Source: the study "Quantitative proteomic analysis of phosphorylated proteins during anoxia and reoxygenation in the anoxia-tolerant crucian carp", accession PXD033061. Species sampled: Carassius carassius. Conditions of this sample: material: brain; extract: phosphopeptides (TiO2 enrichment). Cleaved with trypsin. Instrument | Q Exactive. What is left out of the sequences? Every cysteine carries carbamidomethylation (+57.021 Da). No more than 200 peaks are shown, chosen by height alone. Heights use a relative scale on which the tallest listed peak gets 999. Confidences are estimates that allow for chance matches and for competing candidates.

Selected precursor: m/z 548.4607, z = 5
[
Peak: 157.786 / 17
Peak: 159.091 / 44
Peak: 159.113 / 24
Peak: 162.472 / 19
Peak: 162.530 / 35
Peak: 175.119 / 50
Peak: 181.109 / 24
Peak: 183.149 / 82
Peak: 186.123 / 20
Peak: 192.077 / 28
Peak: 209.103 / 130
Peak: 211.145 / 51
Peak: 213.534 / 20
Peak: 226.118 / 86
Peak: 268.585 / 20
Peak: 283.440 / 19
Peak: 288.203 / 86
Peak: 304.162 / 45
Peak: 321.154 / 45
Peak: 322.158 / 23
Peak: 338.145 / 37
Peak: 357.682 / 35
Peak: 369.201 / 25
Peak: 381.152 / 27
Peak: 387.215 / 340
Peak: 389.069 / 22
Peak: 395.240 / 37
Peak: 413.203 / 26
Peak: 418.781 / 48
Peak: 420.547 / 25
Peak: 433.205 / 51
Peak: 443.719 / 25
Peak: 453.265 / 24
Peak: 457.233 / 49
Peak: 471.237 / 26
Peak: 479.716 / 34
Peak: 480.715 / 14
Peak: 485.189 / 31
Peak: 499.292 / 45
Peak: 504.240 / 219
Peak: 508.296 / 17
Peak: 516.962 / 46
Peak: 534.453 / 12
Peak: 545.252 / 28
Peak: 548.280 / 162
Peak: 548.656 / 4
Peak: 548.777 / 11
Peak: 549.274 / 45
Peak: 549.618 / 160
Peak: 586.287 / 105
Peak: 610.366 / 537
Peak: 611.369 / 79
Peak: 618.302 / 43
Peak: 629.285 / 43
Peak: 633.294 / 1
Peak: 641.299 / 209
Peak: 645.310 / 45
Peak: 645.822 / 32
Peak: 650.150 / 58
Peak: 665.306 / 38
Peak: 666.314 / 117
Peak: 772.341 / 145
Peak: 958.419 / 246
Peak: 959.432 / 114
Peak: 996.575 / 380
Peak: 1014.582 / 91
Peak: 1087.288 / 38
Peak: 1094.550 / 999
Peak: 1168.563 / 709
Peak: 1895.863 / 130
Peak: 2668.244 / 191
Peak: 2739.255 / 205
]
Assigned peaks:
159.091  W immonium
175.119  y1
181.109  a2
209.103  b2
304.162  y2
321.154  y5++
338.145  b3
433.205  y3
479.716  y7++
504.240  y4
618.302  y15+++
641.299  y5
666.314  y17+++
772.341  y6
958.419  y7
1168.563  y9
Call: AHEKEFGSVNNDNKPIWMHAEER
Estimated confidence: very high, 99%
Modified residues: none | Cleavages seen: 12 of 22 | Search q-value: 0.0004 | Measured neutral mass: 2737.267 Da